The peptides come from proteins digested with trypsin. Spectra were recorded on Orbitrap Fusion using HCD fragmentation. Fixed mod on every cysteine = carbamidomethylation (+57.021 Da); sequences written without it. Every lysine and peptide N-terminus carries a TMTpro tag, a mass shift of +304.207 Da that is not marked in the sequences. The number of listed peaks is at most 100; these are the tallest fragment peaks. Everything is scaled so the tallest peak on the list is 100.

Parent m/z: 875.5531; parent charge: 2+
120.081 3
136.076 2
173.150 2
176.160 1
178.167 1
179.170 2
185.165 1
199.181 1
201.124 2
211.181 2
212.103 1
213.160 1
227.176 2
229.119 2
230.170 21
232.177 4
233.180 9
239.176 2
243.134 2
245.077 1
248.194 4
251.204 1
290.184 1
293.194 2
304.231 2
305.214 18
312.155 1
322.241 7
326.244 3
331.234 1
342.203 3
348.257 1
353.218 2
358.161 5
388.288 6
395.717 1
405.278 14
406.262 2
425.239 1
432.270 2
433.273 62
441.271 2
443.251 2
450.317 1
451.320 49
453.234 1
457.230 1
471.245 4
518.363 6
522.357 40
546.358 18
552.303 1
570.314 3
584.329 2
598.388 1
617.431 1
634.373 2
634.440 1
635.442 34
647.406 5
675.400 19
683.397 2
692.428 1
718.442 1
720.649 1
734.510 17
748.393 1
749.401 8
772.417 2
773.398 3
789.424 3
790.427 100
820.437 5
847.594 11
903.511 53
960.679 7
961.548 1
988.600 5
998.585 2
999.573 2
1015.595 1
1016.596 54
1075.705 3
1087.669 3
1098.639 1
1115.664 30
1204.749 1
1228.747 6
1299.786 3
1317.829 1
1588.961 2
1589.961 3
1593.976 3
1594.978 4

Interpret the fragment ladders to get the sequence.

Converting the precursor at m/z 875.5531 (2+) to neutral mass gives 1749.092 Da.

Reading the y ions from the C-terminus, with water plus a proton (19.018) as the start:
y1 451.320: +432.302 = K(+304.21)
y2 522.357: +71.037 = A
y3 635.442: +113.085 = L/I
y4 734.510: +99.068 = V
y5 847.594: +113.084 = L/I
y6 960.679: +113.085 = L/I
y7 1075.705: +115.026 = D
y8 1204.749: +129.044 = E
y9 1317.829: +113.080 = L/I
Whole peptide (MH+) minus the last y ion: 432.27 = Q with the terminal +304.21

b series, N-terminal residue first, counted from a proton (1.007):
b1 433.273: +432.266 = Q with the terminal +304.21
b2 546.358: +113.085 = L/I
b3 675.400: +129.042 = E
b4 790.427: +115.027 = D
b5 903.511: +113.084 = L/I
b6 1016.596: +113.085 = L/I
b7 1115.664: +99.068 = V
b8 1228.747: +113.083 = L/I
b9 1299.786: +71.039 = A
Delta mass, final b ion to full peptide (MH+ minus water): 432.30 = K(+304.21)

With a calculated mass of 1749.090 Da, QLEDILVLAK is the matched peptide. These steps cannot tell L from I.

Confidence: confident
Fragment assignments: {"internal-LV-CO": 185.17, "internal-IL-CO": 199.18, "internal-DI-CO": 201.12, "internal-LV": 213.16, "internal-IL": 227.18, "internal-DI": 229.12, "internal-LE": 243.13, "internal-ED": 245.08, "tag ion": 305.21, "internal-ILV": 326.24, "internal-DIL": 342.20, "internal-LED": 358.16, "a1": 405.28, "b1": 433.27, "internal-DILV": 441.27, "y1": 451.32, "internal-LEDI": 471.25, "a2": 518.36, "y2": 522.36, "b2": 546.36, "y3-H2O": 617.43, "y3": 635.44, "a3": 647.41, "b3": 675.40, "y4": 734.51, "b4-H2O": 772.42, "b4-NH3": 773.40, "b4": 790.43, "y5": 847.59, "b5": 903.51, "y6": 960.68, "a6": 988.60, "b6-H2O": 998.59, "b6-NH3": 999.57, "b6": 1016.60, "y7": 1075.71, "a7": 1087.67, "b7-NH3": 1098.64, "b7": 1115.66, "y8": 1204.75, "b8": 1228.75, "b9": 1299.79, "y9": 1317.83}